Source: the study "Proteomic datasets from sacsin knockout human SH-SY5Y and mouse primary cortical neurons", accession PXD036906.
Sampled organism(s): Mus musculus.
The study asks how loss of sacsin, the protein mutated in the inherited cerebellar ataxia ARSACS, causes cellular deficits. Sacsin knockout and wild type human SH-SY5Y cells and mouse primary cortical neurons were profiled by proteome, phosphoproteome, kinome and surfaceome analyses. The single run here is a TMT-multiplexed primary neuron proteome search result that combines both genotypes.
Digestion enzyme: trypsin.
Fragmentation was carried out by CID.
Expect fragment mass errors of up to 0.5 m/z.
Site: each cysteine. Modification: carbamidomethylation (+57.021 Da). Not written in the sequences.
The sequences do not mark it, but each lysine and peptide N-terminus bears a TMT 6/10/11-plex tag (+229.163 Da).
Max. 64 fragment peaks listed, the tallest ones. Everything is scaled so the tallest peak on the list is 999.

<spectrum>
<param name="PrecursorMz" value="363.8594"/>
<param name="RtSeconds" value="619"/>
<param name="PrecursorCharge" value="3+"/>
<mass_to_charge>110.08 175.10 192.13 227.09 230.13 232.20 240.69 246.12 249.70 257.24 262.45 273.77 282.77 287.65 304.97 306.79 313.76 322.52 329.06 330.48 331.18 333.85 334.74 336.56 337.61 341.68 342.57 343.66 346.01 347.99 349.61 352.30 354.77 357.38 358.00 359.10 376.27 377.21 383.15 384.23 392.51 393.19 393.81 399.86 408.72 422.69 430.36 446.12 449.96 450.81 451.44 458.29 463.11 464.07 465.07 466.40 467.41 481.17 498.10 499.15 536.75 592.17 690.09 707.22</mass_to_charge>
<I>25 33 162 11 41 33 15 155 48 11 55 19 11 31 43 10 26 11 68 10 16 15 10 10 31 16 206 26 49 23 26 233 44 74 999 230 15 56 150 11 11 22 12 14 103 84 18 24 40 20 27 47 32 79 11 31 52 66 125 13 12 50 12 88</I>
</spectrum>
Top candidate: FSQDHAR, probability 0.99
PTMs: only the fixed ones | Formula: C44[13C]4H73N14[15N]O14 | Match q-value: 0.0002 | Protein's organism: Mus musculus | Neutral mass: 1088.556 Da
Explained peaks: 110.08 immonium H, 175.10 y1, 192.13 y3^2, 246.12 y2, 249.70 y4^2, 313.76 y5^2, 358.00 precursor-18^3, 377.21 b1, 383.15 y3, 384.23 y3+i, 422.69 b5^2, 446.12 b2-18, 458.29 b6^2, 464.07 b2, 465.07 b2+i, 498.10 y4, 499.15 y4+i, 592.17 b3, 707.22 b4